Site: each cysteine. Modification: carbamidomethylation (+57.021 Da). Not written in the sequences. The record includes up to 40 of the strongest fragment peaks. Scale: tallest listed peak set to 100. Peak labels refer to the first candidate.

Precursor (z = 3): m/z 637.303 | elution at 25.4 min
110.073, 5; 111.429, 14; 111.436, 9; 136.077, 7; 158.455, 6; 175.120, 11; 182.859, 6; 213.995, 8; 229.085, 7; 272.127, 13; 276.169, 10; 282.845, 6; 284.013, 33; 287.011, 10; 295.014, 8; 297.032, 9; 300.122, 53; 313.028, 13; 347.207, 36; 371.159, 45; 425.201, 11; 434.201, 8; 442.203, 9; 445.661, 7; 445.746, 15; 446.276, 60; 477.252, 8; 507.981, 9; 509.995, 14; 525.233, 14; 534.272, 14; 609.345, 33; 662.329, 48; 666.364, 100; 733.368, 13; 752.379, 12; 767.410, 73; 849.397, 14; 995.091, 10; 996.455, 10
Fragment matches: y1+ +R at 175.120, y2+ +T at 276.169, y3+ +A at 347.207, y4+ +V at 446.276, y5+ +Y at 609.345, y6+ +G at 666.364, y7+ +T at 767.410, y15++ at 849.397, imm. Y at 136.077
Top candidate: (ac)-GLARQADEEMTGYVATR
ID confidence: 90%
Competing matches: -
Modified residues: acetylation on the N-terminus | Bond coverage: 8 of 16 | From protein: Mitogen-activated protein kinase 11 (MAPK11, Q15759) | Residues: 170-186 | Neutral mass: 1908.887 Da

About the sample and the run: Organism: Homo sapiens. For these spectra the fragmentation method was HCD.